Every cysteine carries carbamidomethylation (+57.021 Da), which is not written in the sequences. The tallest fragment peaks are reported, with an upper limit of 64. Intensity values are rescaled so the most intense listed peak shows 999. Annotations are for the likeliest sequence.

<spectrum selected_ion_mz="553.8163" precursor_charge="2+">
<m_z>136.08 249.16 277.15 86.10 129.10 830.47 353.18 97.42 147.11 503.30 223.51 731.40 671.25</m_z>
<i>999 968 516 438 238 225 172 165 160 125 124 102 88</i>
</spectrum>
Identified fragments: 147.11 y1 +K, 503.30 y4 +GWI, 731.40 y6 +LD, 830.47 y7 +V, 277.15 b2 +YL, 129.10 y1-H2O, 249.16 a2, 86.10 imm L/I, 136.08 imm Y
Interpretation: YLVLDGWIK, confident
Calculated monoisotopic mass: 1105.6172 Da
Error: +0.8 ppm
Matched intensity: 87%
Bonds covered: 4 of 8
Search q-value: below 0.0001
From protein: Uncharacterized protein (NVIE_029940, A0A060HV30)
Location: 113-121
Species: Nitrososphaera viennensis
Order taken from the database: Y1-L2, L4-D5, G6-I8

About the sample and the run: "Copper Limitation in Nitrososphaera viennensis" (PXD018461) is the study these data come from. The material is from Nitrososphaera viennensis EN76. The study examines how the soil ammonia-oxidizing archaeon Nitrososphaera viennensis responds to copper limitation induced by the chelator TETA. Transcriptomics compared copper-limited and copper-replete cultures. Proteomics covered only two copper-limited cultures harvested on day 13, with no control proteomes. The proteins had been digested by trypsin. Acquisition instrument: Q Exactive Plus. The peak lists were processed by MaxQuant, which moves fragments of known charge to their 1+ m/z.